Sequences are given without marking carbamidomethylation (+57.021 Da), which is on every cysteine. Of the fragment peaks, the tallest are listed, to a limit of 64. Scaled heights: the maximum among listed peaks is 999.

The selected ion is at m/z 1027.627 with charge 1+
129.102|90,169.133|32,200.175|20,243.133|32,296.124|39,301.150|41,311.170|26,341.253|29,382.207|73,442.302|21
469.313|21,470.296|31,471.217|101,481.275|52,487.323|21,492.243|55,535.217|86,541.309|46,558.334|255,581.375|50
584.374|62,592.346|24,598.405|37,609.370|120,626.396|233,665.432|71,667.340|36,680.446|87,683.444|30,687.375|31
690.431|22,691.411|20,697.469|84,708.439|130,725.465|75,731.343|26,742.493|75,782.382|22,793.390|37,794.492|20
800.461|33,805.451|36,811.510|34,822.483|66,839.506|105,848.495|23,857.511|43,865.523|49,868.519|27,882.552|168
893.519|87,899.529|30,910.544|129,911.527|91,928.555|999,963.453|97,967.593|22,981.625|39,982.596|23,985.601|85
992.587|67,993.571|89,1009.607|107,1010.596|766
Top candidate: KVLERVNAV
Match confidence: confident, 99%
Competing matches: nothing close
Explained intensity: 48%
Neutral mass: 1026.620 Da
Order not shown by the fragments: none
Assignments:
129.102|90 none,169.133|32 none,200.175|20 a2,243.133|32 int. LE,296.124|39 none,301.150|41 none,311.170|26 none,341.253|29 b3,382.207|73 none,442.302|21 a4
469.313|21 none,470.296|31 b4,471.217|101 none,481.275|52 none,487.323|21 none,492.243|55 none,535.217|86 none,541.309|46 y5-NH3,558.334|255 y5,581.375|50 none
584.374|62 none,592.346|24 none,598.405|37 a5,609.370|120 b5-NH3,626.396|233 b5,665.432|71 none,667.340|36 none,680.446|87 none,683.444|30 none,687.375|31 y6
690.431|22 none,691.411|20 none,697.469|84 a6,708.439|130 b6-NH3,725.465|75 b6,731.343|26 none,742.493|75 none,782.382|22 none,793.390|37 none,794.492|20 none
800.461|33 y7,805.451|36 none,811.510|34 a7,822.483|66 b7-NH3,839.506|105 b7,848.495|23 none,857.511|43 none,865.523|49 none,868.519|27 none,882.552|168 a8
893.519|87 b8-NH3,899.529|30 y8,910.544|129 b8,911.527|91 none,928.555|999 none,963.453|97 none,967.593|22 none,981.625|39 none,982.596|23 none,985.601|85 none
992.587|67 none,993.571|89 none,1009.607|107 parent-H2O,1010.596|766 parent-NH3

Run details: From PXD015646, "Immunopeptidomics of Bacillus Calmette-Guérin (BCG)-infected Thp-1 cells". Recorded for this sample: organism: Homo sapiens infected with Mycobacterium bovis BCG; strain: THP-1; material: macrophage-like cells (PMA-differentiated); treatment: infection with BCG-GFP; extract: HLA class I-bound peptides (W6/32 immunoprecipitation); fraction: pooled even HPLC fractions. No protease was added before measurement. MS used: Orbitrap Fusion Lumos.